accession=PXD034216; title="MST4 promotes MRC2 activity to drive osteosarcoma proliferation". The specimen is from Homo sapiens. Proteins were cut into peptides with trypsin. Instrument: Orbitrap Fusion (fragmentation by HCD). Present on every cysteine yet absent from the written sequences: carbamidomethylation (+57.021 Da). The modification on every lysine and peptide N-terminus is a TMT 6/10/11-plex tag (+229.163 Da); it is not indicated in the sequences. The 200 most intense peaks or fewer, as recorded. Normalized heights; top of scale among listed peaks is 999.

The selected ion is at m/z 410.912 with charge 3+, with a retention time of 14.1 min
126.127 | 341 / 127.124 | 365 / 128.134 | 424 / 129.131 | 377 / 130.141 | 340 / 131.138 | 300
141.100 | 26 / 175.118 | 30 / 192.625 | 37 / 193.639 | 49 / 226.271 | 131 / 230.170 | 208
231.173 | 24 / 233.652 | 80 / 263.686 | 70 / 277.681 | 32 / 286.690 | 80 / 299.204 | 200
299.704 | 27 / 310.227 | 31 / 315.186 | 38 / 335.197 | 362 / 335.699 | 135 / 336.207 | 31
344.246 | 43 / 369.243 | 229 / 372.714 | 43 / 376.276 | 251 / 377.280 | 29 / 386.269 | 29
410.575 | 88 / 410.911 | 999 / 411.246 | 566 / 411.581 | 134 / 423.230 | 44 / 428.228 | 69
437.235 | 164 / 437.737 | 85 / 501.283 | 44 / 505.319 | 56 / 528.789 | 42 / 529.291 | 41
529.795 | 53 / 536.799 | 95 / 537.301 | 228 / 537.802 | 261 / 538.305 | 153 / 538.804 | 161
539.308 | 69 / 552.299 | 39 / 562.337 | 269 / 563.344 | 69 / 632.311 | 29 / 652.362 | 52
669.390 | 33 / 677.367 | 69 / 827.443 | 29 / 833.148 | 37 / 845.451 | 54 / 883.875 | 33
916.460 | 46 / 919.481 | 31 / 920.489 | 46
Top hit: RPADGEK
Chance of being right: 0.99
Modifications: only the fixed ones
Matched intensity: 68%
Protein match: Trafficking protein particle complex subunit 8 (TRAPPC8, Q9Y2L5)
Location: 684-690
Protein's organism: Homo sapiens
What each peak is: y1 at 376.276, y2 at 505.319, y3 at 562.337, y4 at 677.367, y6 at 845.451, y6^2 at 423.230, b1 at 386.269, b1^2 at 193.639, b3^2 at 277.681, b4 at 669.390, b4^2 at 335.197, b6^2 at 428.228, y6-H2O at 827.443, b2-NH3^2 at 233.652, b4-NH3 at 652.362, parent^3 at 410.911, whole tag at 230.170, tag reporter at 126.127, tag reporter at 127.124, tag reporter at 128.134, tag reporter at 129.131, tag reporter at 130.141, tag reporter at 131.138, whole tag 13C at 231.173, b4^2 13C at 335.699, y1 13C at 377.280, parent^3 13C at 411.246, parent^3 13C2 at 411.581, y3 13C at 563.344